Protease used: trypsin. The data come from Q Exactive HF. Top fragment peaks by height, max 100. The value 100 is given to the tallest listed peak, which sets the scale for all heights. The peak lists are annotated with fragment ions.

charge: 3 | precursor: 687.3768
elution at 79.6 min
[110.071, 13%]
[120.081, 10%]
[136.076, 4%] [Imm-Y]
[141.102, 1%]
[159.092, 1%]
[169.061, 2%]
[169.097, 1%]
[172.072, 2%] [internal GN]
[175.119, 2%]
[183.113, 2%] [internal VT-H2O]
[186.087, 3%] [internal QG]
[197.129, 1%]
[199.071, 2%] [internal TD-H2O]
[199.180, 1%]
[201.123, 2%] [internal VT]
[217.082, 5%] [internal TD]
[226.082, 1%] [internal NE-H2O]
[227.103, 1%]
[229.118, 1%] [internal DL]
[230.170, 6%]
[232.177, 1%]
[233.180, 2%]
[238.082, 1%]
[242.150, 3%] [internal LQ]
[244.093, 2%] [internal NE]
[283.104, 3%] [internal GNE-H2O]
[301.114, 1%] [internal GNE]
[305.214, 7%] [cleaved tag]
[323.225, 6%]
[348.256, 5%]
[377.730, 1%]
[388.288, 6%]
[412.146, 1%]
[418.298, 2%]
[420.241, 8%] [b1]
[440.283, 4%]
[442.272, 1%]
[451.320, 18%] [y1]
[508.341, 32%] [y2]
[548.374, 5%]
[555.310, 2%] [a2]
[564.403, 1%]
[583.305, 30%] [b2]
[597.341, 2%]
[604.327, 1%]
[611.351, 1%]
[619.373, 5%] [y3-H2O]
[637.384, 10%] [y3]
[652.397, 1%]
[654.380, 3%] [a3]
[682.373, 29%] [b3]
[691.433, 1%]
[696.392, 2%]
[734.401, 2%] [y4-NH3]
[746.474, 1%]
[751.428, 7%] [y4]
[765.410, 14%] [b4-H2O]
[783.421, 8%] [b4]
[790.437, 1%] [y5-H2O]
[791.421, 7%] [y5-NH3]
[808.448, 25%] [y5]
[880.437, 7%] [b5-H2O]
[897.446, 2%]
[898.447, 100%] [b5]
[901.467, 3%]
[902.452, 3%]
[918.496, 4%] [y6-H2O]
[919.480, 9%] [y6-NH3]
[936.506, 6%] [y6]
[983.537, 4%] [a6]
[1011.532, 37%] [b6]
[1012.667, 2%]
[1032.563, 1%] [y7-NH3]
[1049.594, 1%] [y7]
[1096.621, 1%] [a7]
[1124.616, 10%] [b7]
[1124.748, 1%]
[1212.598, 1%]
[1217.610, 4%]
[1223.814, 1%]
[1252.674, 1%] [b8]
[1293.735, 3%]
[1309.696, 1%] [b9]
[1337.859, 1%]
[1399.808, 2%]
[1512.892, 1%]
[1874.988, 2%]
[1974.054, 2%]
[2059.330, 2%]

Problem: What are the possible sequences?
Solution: [TMTpro]-DYVTDLLQGNEGK[TMTpro]
Confidence in the match: 0.99

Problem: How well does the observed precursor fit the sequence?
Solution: The calculated m/z is 687.3767, so the error is +0.1 ppm.

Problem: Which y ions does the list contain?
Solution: y1, y2, y3, y4, y5, y6 and y7.